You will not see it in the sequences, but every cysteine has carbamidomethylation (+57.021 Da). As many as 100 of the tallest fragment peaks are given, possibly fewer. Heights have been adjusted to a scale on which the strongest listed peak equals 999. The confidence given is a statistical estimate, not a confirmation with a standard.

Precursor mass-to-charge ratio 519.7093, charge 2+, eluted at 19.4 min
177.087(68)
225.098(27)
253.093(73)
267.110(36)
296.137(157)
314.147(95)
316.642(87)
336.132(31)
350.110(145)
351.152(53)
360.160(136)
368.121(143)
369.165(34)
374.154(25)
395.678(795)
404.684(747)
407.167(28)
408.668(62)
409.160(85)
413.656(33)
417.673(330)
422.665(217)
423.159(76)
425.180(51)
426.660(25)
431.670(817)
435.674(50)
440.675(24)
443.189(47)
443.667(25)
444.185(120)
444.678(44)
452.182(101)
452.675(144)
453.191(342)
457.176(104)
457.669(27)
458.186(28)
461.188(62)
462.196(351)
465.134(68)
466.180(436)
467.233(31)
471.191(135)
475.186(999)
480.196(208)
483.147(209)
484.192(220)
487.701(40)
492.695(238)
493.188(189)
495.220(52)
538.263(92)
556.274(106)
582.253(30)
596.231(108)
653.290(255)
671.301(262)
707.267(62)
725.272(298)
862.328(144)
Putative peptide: DDHDLEHSA [confident, 99%]
Theoretical neutral mass: 1037.4050 Da; Precursor mass error: -0.9 ppm; Matched intensity: 72%; Protein match: Merozoite surface protein MSA180 (PF3D7_1014100, Q8IJQ4); Observed mass: 1037.404 Da; Order not fixed by the main ion series: none
Marked peaks: 475.186: b8++; 431.670: b7++; 395.678: y7-H2O++; 404.684: y7++; 466.180: b8-H2O++; 462.196: y8++; 453.191: y8-H2O++; 725.272: b6; 671.301: y6; 653.290: y6-H2O; 422.665: b7-H2O++; 483.147: b4; 296.137: y3-H2O; 350.110: b3-H2O; 862.328: b7; 368.121: b3; 596.231: b5; 556.274: y5; 314.147: y3; 538.263: y5-H2O; 253.093: internal DH; 465.134: b4-H2O; 177.087: y2; 707.267: b6-H2O; 495.220: internal HDLE; 425.180: y4-H2O; 443.189: y4; 267.110: internal EH; 225.098: internal HS

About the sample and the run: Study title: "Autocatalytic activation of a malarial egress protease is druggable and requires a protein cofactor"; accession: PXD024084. This sample is of Plasmodium falciparum 3D7 origin. Schizont lysates were immunoprecipitated with anti-HA magnetic beads, separated by SDS-PAGE, and Coomassie bands were excised and digested in-gel with trypsin. Nano-LC on a C18 EasySpray column, DDA on an Orbitrap Fusion Lumos. Experimental condition: material: schizonts (in human erythrocytes); extract: anti-HA immunoprecipitate, SDS-PAGE gel band; fraction: gel band J. Proteins were proteolysed with trypsin. MS2 spectra: CID, acquired on Orbitrap Fusion Lumos.